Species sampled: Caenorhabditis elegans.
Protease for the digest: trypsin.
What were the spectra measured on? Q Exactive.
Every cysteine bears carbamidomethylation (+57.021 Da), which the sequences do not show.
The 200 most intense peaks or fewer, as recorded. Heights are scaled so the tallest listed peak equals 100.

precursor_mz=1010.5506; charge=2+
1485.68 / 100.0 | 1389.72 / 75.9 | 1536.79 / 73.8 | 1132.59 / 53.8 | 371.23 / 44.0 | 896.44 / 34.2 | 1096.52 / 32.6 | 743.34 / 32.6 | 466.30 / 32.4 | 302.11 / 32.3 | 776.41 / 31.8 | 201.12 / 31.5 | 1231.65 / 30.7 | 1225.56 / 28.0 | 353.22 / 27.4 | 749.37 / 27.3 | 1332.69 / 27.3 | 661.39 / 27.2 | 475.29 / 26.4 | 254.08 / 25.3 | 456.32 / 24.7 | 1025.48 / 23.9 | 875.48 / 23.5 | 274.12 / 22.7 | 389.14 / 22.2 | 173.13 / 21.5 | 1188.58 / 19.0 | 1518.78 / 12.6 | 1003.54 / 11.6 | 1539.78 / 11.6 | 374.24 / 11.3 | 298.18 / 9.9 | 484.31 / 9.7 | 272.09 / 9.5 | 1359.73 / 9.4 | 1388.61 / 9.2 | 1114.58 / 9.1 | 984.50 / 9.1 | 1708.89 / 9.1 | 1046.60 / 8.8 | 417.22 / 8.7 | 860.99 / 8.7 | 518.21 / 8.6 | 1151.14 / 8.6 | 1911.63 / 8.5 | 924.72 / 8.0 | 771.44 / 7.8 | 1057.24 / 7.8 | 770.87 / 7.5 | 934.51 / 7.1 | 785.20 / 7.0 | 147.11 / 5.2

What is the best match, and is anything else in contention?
{"TVLGIFGTVEQVDSVTGGLK": "99%"}

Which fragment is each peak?
147.11  y1
173.13  a2
201.12  b2
353.22  b4-H2O
371.23  b4
374.24  y4
456.32  a5
466.30  b5-H2O
475.29  y5
484.31  b5
661.39  y7
771.44  b8-H2O
776.41  y8
875.48  y9
1003.54  y10
1114.58  y11-H2O
1132.59  y11
1231.65  y12
1332.69  y13
1389.72  y14
1518.78  y15-H2O
1536.79  y15

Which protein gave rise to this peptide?
Probable peptidyl-tRNA hydrolase 2 (C24G6.8, O76387), residues 295 to 314.

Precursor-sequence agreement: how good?
m/z calculated: 1010.5517. Resulting error: -1.1 ppm.

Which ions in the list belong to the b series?
b2, b4 and b5.

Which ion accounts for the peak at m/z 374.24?
The m/z 374.24 peak is y4, meaning the last 4 residues (GGLK), charge 1+.